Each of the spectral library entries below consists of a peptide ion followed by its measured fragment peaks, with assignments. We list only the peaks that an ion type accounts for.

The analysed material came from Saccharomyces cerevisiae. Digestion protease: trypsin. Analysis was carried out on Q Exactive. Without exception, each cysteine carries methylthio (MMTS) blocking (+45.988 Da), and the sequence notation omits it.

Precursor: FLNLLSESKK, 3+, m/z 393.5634
84.0448 2 Imm-E-H2O
84.0812 15 Imm-K-NH3
86.0968 100 Imm-L/I
87.0558 5 Imm-N
101.1076 2 Imm-K
102.0548 2 Imm-E
120.0808 76 Imm-F
129.1022 33 y1-H2O
130.0863 6 y1-NH3
147.1124 16 y1
173.1288 2 internal LS-CO
183.1126 8 internal LS-H2O
200.1389 23 internal LN-CO
201.1241 2 internal LS
216.1346 9 internal SK
217.0814 3 internal SE
228.1346 16 internal LN
233.1645 22 a2
261.1590 10 b2
275.2075 3 y2
341.2167 5 internal LNL
362.2386 9 y3
375.2022 21 b3
460.2930 2 a4
488.2845 3 b4
491.2826 3 y4
578.3137 26 y5
691.3969 16 y6
804.4838 5 y7
Match confidence: 99%

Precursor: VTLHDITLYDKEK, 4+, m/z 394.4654
110.0713 72 Imm-H
129.1022 100 y1-H2O
130.0859 30 y1-NH3
136.0755 98 Imm-Y
147.1126 54 y1
173.1283 12 a2
201.1231 41 b2
258.1445 22 y2-H2O
276.1563 17 y2
341.6736 13 y5++
366.1772 25 internal LHD
373.1717 13 internal DKE
404.2506 30 y3
467.2238 43 internal TLHD
519.2767 47 y4
536.2350 20 internal YDKE
682.3404 88 y5
795.4214 21 y6
Match confidence: 99%